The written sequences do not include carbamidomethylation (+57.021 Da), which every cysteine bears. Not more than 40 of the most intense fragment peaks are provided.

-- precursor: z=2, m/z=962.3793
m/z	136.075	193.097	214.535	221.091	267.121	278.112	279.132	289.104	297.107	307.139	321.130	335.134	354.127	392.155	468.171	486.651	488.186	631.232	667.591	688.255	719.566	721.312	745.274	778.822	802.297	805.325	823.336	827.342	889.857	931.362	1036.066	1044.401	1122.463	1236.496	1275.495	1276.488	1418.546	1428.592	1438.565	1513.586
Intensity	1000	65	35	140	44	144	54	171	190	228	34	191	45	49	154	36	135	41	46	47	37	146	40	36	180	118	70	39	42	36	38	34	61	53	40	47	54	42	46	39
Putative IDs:
1. GGYGGGGPGYGNQGGGYGGGYD, probability 0.99
Molecular formula: C82H106N24O31; Calculated monoisotopic mass: 1922.7456 Da; Cleavages seen: 14 of 21; Protein: Heterogeneous nuclear ribonucleoproteins A2/B1 (HNRNPA2B1, P22626); Taxon: Homo sapiens; Observed mass: 1922.744 Da
Ions assigned: y2 (297.107) | y3 (354.127) | y5 (468.171) | y6 (631.232) | y7 (688.255) | y8 (745.274) | y9 (802.297) | y11 (1044.401) | y15 (1418.546) | b3 (278.112) | b4 (335.134) | b5 (392.155) | b10 (823.336) | b13 (1122.463) | b15 (1236.496) | b18 (1513.586) | b7-H2O (488.186) | b10-H2O (805.325) | b16-H2O (1275.495) | b16-NH3 (1276.488) | b17-H2O (1438.565) | a4 (307.139) | internal GY-CO (193.097) | internal GY (221.091) | Y immonium (136.075)

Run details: Source species: Homo sapiens. Experimental condition: material: cells; strain: 143B.TK- and its rho0 derivative (mixed); method: SILAC labelling, Q Exactive; silac mix: rho0 cells versus parental 143B.TK- cells; fraction: pH 8. MS2 fragmentation method: HCD.